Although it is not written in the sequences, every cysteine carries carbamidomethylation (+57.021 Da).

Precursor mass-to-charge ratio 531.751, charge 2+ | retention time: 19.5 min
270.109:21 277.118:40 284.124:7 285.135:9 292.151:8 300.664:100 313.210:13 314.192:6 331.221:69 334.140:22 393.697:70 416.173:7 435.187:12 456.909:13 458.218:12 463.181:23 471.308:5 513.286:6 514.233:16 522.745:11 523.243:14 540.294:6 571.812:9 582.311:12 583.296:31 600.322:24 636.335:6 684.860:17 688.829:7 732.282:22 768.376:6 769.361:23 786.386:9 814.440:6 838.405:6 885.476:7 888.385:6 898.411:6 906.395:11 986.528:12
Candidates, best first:
* FEGEPGDRR: 99%
Modifications: none | Theoretical neutral mass: 1061.4890 Da | Share of listed intensity explained: 79% | Bond coverage: 6 of 8 | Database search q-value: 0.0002 | Protein: Acetyl-coenzyme A synthetase (acsA, Q1D984) | Residues: 113-121 | Protein's organism: Myxococcus xanthus | Precursor neutral mass: 1061.487 Da | Residues whose order the peaks leave open: P5-D7
Ions assigned:
- y(2), 331.221
- y(5), 600.322
- y(5)++, 300.664
- y(7), 786.386
- y(7)++, 393.697
- y(8)++, 458.218
- b(2), 277.118
- b(3), 334.140
- b(4), 463.181
- b(7), 732.282
- b(8), 888.385
- y(2)-H2O, 313.210
- y(2)-NH3, 314.192
- y(5)-H2O, 582.311
- y(5)-NH3, 583.296
- y(5)-NH3++, 292.151
- y(7)-H2O, 768.376
- y(7)-NH3, 769.361
- a(4), 435.187
- prec-H2O++, 522.745
- prec-NH3++, 523.243
- internal PGD, 270.109
- internal GEP, 284.124

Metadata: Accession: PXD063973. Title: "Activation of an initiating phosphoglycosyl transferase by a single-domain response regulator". Taxonomy: Myxococcus xanthus DK 1622. Recorded for this sample: strain: DK1622 background; material: cells. The proteins had been digested by trypsin. Acquisition: HCD on Orbitrap Exploris 480.